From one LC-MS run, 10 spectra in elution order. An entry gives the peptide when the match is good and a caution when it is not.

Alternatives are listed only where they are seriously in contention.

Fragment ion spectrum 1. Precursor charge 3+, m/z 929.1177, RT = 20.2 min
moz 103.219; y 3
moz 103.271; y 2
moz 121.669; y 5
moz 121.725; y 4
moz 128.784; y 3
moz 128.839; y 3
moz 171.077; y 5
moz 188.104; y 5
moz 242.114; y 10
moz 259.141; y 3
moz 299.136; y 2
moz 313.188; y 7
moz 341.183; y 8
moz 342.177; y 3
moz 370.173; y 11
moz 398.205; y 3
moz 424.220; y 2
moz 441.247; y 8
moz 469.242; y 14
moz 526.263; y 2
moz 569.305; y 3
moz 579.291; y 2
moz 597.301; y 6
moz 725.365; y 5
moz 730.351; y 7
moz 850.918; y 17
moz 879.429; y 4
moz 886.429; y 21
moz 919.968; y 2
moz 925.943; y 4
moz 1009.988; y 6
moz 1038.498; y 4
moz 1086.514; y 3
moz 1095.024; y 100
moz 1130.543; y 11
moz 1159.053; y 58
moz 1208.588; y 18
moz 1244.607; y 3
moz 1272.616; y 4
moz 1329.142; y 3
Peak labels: 725.365 y16++ | 925.943 y21++ | 1009.988 y23++ | 1038.498 y24++ | 1095.024 y25++ | 1130.543 y26++ | 1159.053 y27++ | 1208.588 y28++ | 1272.616 y30++ | 1329.142 y31++ | 886.429 y31+++ | 242.114 b3 | 299.136 b4 | 370.173 b5 | 469.242 b6 | 526.263 b7 | 597.301 b8 | 1086.514 y25-NH3++ | 579.291 b8-H2O | 342.177 a5 | 441.247 a6 | 569.305 a8 | 171.077 internal P[Oxidation]G | 341.183 internal P[Oxidation]GAV | 398.205 internal P[Oxidation]GAVG
First choice: GAP[Oxidation]GAVGAP[Oxidation]GPAGATGDRGEAGP[Oxidation]AGP[Oxidation]AGPAGPR
Chance of being right: 0.05
Other contenders: GAP[Oxidation]GAVGAP[Oxidation]GPAGATGDRGEAGP[Oxidation]AGPAGP[Oxidation]AGPR 0.05; GAP[Oxidation]GAVGAP[Oxidation]GPAGATGDRGEAGP[Oxidation]AGPAGPAGP[Oxidation]R 0.05; GAP[Oxidation]GAVGAP[Oxidation]GPAGATGDRGEAGPAGP[Oxidation]AGP[Oxidation]AGPR 0.05; something else 0.80
Positional isomers that this scan does not fully resolve.

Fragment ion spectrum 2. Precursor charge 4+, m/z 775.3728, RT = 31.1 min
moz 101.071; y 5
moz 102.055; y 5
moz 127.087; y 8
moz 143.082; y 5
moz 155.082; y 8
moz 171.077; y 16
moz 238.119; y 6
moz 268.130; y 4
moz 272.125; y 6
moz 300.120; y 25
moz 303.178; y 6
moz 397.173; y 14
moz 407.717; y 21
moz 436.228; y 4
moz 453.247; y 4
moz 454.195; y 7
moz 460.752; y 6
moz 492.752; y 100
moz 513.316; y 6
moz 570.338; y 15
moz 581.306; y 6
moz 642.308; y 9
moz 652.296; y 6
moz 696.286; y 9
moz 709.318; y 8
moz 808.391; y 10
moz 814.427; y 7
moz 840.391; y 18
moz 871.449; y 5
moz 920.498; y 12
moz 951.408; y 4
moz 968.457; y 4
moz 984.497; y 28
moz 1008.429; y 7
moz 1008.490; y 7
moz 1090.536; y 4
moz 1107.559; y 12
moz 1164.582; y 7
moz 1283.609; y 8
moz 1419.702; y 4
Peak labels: 303.178 y3 | 513.316 y5 | 570.338 y6 | 814.427 y8 | 407.717 y8++ | 871.449 y9 | 436.228 y9++ | 984.497 y10 | 492.752 y10++ | 1283.609 y13 | 642.308 y13++ | 840.391 y17++ | 155.082 b2 | 453.247 b5 | 581.306 b6 | 1008.490 b11 | 1107.559 b12 | 1164.582 b13 | 1419.702 b16 | 920.498 y10-CH4SO | 460.752 y10-CH4SO++ | 808.391 y17-CH4SO++ | 1090.536 b12-NH3 | 127.087 a2 | 143.082 internal P[Oxidation]G-CO | 171.077 internal P[Oxidation]G | 268.130 internal GPP[Oxidation] | 300.120 internal P[Oxidation]GE | 397.173 internal PP[Oxidation]GE | 101.071 Imm-Q | 102.055 Imm-E
First choice: GPQGLQGQQGGVGPTGPP[Oxidation]GEP[Oxidation]GEP[Oxidation]GPM[Oxidation]GPIGAR
Chance of being right: 0.25
Other contenders: GPQGLQGQQGGVGPTGPP[Oxidation]GEP[Oxidation]GEP[Oxidation]GP[Oxidation]MGPIGAR 0.10; something else 0.65
Positional isomers that this scan does not fully resolve.

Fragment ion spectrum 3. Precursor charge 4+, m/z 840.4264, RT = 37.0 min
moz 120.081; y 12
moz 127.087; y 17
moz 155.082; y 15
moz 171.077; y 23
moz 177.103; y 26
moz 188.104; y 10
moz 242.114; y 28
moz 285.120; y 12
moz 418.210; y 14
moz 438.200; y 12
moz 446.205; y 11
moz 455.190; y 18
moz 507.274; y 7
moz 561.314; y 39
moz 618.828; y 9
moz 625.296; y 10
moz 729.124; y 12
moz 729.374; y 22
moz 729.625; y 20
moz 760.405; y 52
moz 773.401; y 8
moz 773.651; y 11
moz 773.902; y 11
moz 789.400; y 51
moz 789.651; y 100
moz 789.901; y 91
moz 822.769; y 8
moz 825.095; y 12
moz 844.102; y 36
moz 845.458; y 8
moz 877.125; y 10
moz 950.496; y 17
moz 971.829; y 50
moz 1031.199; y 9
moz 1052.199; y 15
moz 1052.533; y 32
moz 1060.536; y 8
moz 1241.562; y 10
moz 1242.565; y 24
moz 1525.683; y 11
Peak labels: 561.314 y12++ | 618.828 y13++ | 760.405 y16++ | 507.274 y16+++ | 845.458 y18++ | 1060.536 y22++ | 825.095 y26+++ | 844.102 y27+++ | 877.125 y28+++ | 971.829 y31+++ | 1052.199 y34+++ | 789.400 y34++++ | 446.205 b5 | 177.103 a2 | 418.210 a5 | 242.114 internal P[Oxidation]GA | 285.120 internal P[Oxidation]GN | 120.081 Imm-F | 789.651 y34++++ isotope | 789.901 y34++++ 2nd isotope | 1052.533 y34+++ isotope
First choice: GFP[Oxidation]GAP[Oxidation]GNVGPAGKEGPM[Oxidation]GLP[Oxidation]GIDGRP[Oxidation]GPIGPAGAR
Chance of being right: 0.15
Other contenders: GFP[Oxidation]GAP[Oxidation]GNVGP[Oxidation]AGKEGPMGLP[Oxidation]GIDGRP[Oxidation]GPIGPAGAR 0.10; GFP[Oxidation]GAP[Oxidation]GNVGPAGKEGP[Oxidation]MGLP[Oxidation]GIDGRP[Oxidation]GPIGPAGAR 0.05; something else 0.70
Positional isomers that this scan does not fully resolve.

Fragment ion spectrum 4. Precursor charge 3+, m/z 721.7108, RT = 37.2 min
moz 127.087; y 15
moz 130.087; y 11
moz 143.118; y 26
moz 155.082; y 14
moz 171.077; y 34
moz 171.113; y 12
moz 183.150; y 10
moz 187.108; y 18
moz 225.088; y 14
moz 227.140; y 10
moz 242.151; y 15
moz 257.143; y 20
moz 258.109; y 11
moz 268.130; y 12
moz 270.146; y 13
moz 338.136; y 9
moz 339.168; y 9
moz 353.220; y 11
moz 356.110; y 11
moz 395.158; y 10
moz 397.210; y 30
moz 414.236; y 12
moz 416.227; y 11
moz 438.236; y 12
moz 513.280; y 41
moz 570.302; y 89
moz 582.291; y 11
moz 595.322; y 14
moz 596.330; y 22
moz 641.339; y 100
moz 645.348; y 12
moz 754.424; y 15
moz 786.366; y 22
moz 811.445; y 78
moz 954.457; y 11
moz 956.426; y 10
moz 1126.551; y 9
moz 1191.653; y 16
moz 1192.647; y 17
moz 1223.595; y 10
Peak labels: 416.227 y4 | 513.280 y5 | 257.143 y5++ | 570.302 y6 | 641.339 y7 | 754.424 y8 | 811.445 y9 | 171.113 b2 | 1126.551 b13 | 143.118 a2 | 127.087 internal GP-CO | 155.082 internal GP | 171.077 internal P[Oxidation]G | 187.108 internal VS | 227.140 internal LP[Oxidation] | 242.151 internal GIA | 268.130 internal GPP[Oxidation] | 270.146 internal P[Oxidation]GV | 339.168 internal AGPP[Oxidation] | 397.210 internal P[Oxidation]GP[Oxidation]L
First choice: GLP[Oxidation]GVSGSVGEP[Oxidation]GP[Oxidation]LGIAGPP[Oxidation]GAR
Chance of being right: 0.30
Other contenders: something else 0.70

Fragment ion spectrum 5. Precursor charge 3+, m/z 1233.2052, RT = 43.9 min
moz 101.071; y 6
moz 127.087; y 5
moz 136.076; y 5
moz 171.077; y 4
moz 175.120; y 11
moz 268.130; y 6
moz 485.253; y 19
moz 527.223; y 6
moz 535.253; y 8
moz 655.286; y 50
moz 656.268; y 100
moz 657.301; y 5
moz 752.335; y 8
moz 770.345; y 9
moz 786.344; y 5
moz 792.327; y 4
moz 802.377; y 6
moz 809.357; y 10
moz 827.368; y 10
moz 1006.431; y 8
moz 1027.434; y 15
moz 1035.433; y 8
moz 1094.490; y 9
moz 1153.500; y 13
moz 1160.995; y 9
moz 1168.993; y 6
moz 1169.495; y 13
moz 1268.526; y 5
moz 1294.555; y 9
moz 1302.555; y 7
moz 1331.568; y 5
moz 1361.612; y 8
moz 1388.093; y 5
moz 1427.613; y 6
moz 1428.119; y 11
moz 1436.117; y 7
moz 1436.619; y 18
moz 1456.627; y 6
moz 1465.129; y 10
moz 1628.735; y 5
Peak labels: 175.120 y1 | 485.253 y3 | 657.301 y5 | 786.344 y6 | 1006.431 y8 | 1153.500 y9 | 1268.526 y10 | 1035.433 y19++ | 1168.993 y22++ | 1302.555 y25++ | 1436.117 y28++ | 770.345 b9 | 827.368 b10 | 1094.490 b13 | 1361.612 b16 | 1628.735 b19 | 1427.613 y28-NH3++ | 527.223 b6-H2O | 752.335 b9-H2O | 809.357 b10-H2O | 268.130 internal GPP[Oxidation] | 535.253 internal PP[Oxidation]GPP[Oxidation]G | 101.071 Imm-Q | 136.076 Imm-Y | 1169.495 y22++ isotope | 1428.119 y28-NH3++ isotope | 1436.619 y28++ isotope
First choice: GSQGSQGPAGPP[Oxidation]GPP[Oxidation]GP[Oxidation]PGP[Oxidation]P[Oxidation]GPSGGGYDFGYEGDFYR
Chance of being right: 0.15
Other contenders: GSQGSQGPAGP[Oxidation]PGPP[Oxidation]GPP[Oxidation]GP[Oxidation]P[Oxidation]GPSGGGYDFGYEGDFYR 0.15; GSQGSQGPAGP[Oxidation]PGPP[Oxidation]GP[Oxidation]P[Oxidation]GPP[Oxidation]GPSGGGYDFGYEGDFYR 0.10; something else 0.60
Positional isomers that this scan does not fully resolve.

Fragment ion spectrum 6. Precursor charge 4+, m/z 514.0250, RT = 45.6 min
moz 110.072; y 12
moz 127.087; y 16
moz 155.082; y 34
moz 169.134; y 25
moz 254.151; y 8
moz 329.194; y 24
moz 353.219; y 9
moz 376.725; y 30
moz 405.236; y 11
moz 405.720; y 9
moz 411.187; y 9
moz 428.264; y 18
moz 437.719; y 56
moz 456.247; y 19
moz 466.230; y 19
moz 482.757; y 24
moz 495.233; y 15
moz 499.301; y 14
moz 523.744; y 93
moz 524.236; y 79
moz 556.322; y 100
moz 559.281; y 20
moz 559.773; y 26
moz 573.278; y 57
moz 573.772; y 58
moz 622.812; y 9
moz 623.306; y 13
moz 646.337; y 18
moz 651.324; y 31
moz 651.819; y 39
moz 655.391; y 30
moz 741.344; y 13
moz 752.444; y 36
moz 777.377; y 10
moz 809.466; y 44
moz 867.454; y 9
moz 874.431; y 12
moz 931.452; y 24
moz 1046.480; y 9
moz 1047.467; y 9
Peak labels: 329.194 y3 | 428.264 y4 | 499.301 y5 | 556.322 y6 | 655.391 y7 | 752.444 y8 | 376.725 y8++ | 809.466 y9 | 405.236 y9++ | 411.187 b8++ | 495.233 b10++ | 1046.480 b11 | 523.744 b11++ | 573.278 b12++ | 622.812 b13++ | 651.324 b14++ | 127.087 internal GP-CO | 155.082 internal GP | 254.151 internal VGP | 353.219 internal VVGP | 110.072 Imm-H
First choice: HGNRGEP[Oxidation]GPAGVVGPVGAVGPR
Chance of being right: 0.75
Other contenders: something else 0.25

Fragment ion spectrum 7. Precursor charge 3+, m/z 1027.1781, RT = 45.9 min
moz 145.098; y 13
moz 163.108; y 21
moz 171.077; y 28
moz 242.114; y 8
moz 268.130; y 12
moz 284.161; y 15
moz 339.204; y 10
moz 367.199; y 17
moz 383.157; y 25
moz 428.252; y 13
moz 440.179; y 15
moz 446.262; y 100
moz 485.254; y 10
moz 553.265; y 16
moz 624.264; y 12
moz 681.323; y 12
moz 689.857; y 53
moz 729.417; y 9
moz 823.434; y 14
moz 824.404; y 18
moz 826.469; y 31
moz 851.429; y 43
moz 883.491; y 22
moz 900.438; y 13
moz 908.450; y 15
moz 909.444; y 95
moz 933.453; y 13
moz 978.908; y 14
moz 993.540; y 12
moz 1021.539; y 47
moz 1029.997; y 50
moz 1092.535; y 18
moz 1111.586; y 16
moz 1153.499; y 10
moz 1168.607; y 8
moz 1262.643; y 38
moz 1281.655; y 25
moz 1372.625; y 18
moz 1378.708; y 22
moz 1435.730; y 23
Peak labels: 826.469 y8 | 883.491 y9 | 1111.586 y11 | 1168.607 y12 | 1281.655 y13 | 1378.708 y14 | 689.857 y14++ | 1435.730 y15 | 824.404 y17++ | 909.444 y19++ | 1029.997 y22++ | 284.161 b3 | 851.429 b9 | 908.450 b10 | 1021.539 b11 | 1262.643 b14 | 900.438 y19-H2O++ | 823.434 a9 | 993.540 a11 | 171.077 internal P[Oxidation]G | 242.114 internal P[Oxidation]GA | 268.130 internal P[Oxidation]GP | 367.199 internal P[Oxidation]GPV | 383.157 internal P[Oxidation]GPD | 440.179 internal P[Oxidation]GPDG | 553.265 internal P[Oxidation]GPVGE
First choice: GIP[Oxidation]GPVGEQGLP[Oxidation]GAP[Oxidation]GPDGPP[Oxidation]GPMGP[Oxidation]P[Oxidation]GLP[Oxidation]GLK
Chance of being right: 0.40
Other contenders: something else 0.60

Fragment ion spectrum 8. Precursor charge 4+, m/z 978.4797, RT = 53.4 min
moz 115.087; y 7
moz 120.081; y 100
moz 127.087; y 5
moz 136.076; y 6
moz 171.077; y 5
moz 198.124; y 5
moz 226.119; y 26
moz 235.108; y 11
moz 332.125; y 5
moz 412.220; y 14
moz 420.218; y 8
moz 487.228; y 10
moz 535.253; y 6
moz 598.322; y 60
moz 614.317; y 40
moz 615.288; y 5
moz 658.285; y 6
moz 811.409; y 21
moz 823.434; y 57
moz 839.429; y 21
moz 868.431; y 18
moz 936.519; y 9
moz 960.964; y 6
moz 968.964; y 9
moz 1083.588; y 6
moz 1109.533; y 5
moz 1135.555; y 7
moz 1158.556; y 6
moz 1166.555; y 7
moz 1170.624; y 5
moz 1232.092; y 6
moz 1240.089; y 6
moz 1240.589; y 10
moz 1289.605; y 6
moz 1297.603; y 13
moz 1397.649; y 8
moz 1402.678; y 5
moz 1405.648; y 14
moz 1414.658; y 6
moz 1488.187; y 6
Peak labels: 598.322 y5 | 823.434 y7 | 412.220 y7++ | 936.519 y8 | 1083.588 y9 | 1170.624 y10 | 487.228 b5 | 615.288 b7 | 811.409 b9 | 868.431 b10 | 1135.555 b13 | 1402.678 b16 | 968.964 b22++ | 1109.533 b25++ | 1166.555 b27++ | 1240.089 b28++ | 1297.603 b29++ | 1414.658 b31++ | 1488.187 b32++ | 1405.648 b31-H2O++ | 171.077 internal P[Oxidation]G | 198.124 internal PQ-CO | 226.119 internal PQ | 235.108 internal FS | 535.253 internal PP[Oxidation]GPP[Oxidation]G | 120.081 Imm-F | 1240.589 b28++ isotope
First choice: GRTGDAGPVGPP[Oxidation]GPP[Oxidation]GPP[Oxidation]GPP[Oxidation]GPPSGGFDFSFLPQPPQEK
Chance of being right: 0.35
Other contenders: something else 0.65

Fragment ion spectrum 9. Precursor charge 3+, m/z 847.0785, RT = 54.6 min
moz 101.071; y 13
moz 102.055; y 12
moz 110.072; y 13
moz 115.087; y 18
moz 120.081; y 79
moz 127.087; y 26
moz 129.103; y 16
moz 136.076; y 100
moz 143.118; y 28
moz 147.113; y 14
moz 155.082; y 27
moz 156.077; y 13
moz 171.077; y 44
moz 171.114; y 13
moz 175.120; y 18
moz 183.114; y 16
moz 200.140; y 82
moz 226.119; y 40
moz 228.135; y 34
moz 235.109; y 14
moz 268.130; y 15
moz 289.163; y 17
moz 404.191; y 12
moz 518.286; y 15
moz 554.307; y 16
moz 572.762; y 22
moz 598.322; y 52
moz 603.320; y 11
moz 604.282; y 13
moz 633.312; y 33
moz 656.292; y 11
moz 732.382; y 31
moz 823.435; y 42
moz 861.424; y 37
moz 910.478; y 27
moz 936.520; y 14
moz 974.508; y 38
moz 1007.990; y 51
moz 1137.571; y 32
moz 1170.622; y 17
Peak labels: 147.113 y1 | 518.286 y4 | 633.312 y5 | 732.382 y6 | 861.424 y7 | 974.508 y8 | 1137.571 y9 | 228.135 b2 | 129.103 y1-H2O | 200.140 a2 | 656.292 internal PTVN[Deamidated]EN | 102.055 Imm-E | 136.076 Imm-Y
First choice: NIPTVN[Deamidated]ENLENYYLEVN[Deamidated]ELEK
Chance of being right: 0.25
Other contenders: NIPTVNENLEN[Deamidated]YYLEVN[Deamidated]ELEK 0.25; NIPTVNEN[Deamidated]LENYYLEVN[Deamidated]ELEK 0.25; something else 0.25
Positional isomers that this scan does not fully resolve.

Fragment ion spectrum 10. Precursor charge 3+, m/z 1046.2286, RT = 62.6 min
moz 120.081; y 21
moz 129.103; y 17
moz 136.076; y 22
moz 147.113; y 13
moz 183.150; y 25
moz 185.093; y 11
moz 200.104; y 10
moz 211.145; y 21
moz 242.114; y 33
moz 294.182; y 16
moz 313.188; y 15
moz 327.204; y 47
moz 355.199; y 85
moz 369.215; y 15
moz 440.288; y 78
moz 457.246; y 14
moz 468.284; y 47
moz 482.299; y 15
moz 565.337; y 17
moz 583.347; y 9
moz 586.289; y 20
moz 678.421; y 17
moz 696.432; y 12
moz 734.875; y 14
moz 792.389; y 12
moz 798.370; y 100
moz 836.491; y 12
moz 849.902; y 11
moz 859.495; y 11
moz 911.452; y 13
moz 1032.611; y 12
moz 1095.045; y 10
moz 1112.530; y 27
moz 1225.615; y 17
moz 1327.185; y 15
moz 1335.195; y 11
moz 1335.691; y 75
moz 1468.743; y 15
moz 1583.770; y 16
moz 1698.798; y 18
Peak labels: 147.113 y1 | 294.182 y2 | 457.246 y3 | 586.289 y4 | 798.370 y6 | 911.452 y7 | 1112.530 y9 | 1225.615 y10 | 1468.743 y12 | 734.875 y12++ | 1335.195 y23++ | 211.145 b2 | 355.199 b4 | 468.284 b5 | 565.337 b6 | 836.491 b9 | 129.103 y1-H2O | 1335.691 y11-H2O | 1032.611 b11-H2O | 183.150 a2 | 327.204 a4 | 440.288 a5 | 185.093 internal PS | 242.114 internal PSG | 369.215 internal LPAS | 482.299 internal PASLL | 583.347 internal PASLLT | 120.081 Imm-F | 136.076 Imm-Y
First choice: LPSGLPASLLTLYLDNN[Deamidated]KISNIPDEYFK
Chance of being right: 0.80
Other contenders: LPSGLPASLLTLYLDN[Deamidated]NKISNIPDEYFK 0.10
Positional isomers that this scan does not fully resolve.
Protein: Lumican (LUM, A0A8C8WNA7)

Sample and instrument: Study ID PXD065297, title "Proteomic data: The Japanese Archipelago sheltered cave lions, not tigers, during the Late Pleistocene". Sample details: organism: Panthera leo; material: bone; setting: modern museum specimen; extract: ammonium bicarbonate extraction, trypsin digestion. The protease here was trypsin. The instrument in this experiment was Orbitrap Exploris 480; ions were fragmented by HCD.